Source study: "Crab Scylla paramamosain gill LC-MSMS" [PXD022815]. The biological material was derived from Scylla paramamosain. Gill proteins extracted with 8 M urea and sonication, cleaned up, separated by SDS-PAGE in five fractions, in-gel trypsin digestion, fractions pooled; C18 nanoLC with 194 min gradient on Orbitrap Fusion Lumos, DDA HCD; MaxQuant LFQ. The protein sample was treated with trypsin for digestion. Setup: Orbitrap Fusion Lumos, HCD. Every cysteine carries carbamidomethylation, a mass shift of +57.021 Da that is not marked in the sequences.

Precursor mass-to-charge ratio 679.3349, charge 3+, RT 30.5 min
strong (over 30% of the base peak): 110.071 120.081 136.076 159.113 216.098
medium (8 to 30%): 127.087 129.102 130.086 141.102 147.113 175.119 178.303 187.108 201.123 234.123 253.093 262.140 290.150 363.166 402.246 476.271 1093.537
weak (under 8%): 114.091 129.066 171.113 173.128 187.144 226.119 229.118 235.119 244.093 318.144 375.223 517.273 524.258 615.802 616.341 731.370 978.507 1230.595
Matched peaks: y1 +K = 147.113; y2 +D = 262.140; y3 +I = 375.223; y4 +T = 476.271; y9 = 978.507; y10 +D = 1093.537; y11 +H = 1230.595; y11++ = 615.802; b2 +SV = 187.108; y1-H2O = 129.102; y1-NH3 = 130.086; a2 = 159.113; int. VT-CO = 173.128; int. VT = 201.123; int. TN = 216.098; int. ID = 229.118; int. HD = 253.093; int. TNF = 363.166; immonium H = 110.071; immonium F = 120.081
Top hit: SVTNFVSAHDTNSSLTIDK (good)
Precursor mass error: -1.4 ppm
Backbone bonds with an ion: 8 of 18
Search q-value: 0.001
Neutral mass: 2034.983 Da
Order taken from the database: S1-V2, T3-A8, T11-L15